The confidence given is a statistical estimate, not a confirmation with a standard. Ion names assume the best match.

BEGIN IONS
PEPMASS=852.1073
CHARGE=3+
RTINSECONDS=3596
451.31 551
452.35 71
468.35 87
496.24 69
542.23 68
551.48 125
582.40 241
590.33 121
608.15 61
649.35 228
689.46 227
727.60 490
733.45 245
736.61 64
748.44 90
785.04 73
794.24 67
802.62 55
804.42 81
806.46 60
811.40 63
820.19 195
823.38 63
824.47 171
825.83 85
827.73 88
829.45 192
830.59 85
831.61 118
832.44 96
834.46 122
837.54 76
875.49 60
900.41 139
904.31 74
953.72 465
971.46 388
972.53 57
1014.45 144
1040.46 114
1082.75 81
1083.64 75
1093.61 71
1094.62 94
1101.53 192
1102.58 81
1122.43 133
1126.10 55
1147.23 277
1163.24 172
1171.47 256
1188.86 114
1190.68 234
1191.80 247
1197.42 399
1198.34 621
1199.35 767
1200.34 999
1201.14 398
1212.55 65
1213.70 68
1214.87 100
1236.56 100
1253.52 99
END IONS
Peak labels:
y_7+: 1212.55
y_9++ +LQ: 727.60
y_10++ +D: 785.04
y_12++ +TH: 904.31
y_13++ +V: 953.72
b_4+: 649.35
b_5+ +V: 748.44
b_8+ +THD: 1101.53
b_8++: 551.48
b_9++ +L: 608.15
b_11++ +QE: 736.61
b_14++ +MK[TMTpro]E: 1082.75
b_15++ +E: 1147.23
b_16++ +S: 1190.68
b_8+ 13C: 1102.58
Putative peptide: [TMTpro]-GTADVTHDLQEMK[TMTpro]EESR, firm
Modifications: a TMTpro tag on the N-terminus and a TMTpro tag on K13
Chemical formula: C94[13C]14H178N26[15N]4O38S
Monoisotopic mass: 2553.2990 Da
Precursor error: +0.4 ppm
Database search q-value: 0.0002
Observed mass: 2553.300 Da
Order taken from the database: G1-D4, T6-H7, M12-E14

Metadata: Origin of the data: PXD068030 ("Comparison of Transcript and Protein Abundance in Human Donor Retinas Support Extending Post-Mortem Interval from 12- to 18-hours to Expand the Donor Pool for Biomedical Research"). The sample was sourced from Homo sapiens. The proteins underwent trypsin digestion. Spectra were recorded on Orbitrap Eclipse using CID fragmentation. Fragment m/z values are accurate only to about 0.5.